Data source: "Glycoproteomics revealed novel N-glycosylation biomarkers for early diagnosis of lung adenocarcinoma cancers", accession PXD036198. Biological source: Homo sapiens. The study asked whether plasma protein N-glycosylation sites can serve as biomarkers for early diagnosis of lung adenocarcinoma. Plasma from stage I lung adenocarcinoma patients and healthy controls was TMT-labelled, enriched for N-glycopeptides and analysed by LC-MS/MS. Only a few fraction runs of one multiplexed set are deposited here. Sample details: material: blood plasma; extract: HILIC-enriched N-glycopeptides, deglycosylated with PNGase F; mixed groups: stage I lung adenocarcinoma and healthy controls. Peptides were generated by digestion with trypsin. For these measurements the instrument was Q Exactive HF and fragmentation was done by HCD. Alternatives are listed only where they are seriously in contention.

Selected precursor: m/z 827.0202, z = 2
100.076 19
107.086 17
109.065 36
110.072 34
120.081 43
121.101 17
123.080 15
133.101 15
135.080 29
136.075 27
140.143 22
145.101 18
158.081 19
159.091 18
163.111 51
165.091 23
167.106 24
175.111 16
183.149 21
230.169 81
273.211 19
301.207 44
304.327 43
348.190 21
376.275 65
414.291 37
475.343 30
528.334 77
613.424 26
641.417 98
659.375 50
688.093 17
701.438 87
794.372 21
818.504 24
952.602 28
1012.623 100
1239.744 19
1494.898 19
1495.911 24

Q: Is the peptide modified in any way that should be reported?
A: Yes. Reportable: a TMT 6/10/11-plex tag on the N-terminus and a TMT 6/10/11-plex tag on K11.

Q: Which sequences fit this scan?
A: {"(+229.16)-ALNLPTLPEVK(+229.16)": "99%"}

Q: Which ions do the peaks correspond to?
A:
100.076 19 ?
107.086 17 ?
109.065 36 ?
110.072 34 ?
120.081 43 ?
121.101 17 ?
123.080 15 ?
133.101 15 ?
135.080 29 ?
136.075 27 ?
140.143 22 ?
145.101 18 ?
158.081 19 ?
159.091 18 ?
163.111 51 ?
165.091 23 ?
167.106 24 ?
175.111 16 ?
183.149 21 ?
230.169 81 intact tag
273.211 19 a1
301.207 44 b1
304.327 43 ?
348.190 21 ?
376.275 65 y1
414.291 37 b2
475.343 30 y2
528.334 77 b3
613.424 26 a4
641.417 98 b4
659.375 50 ?
688.093 17 ?
701.438 87 y4
794.372 21 ?
818.504 24 prec-NH3²⁺
952.602 28 b7
1012.623 100 y7
1239.744 19 y9
1494.898 19 ?
1495.911 24 ?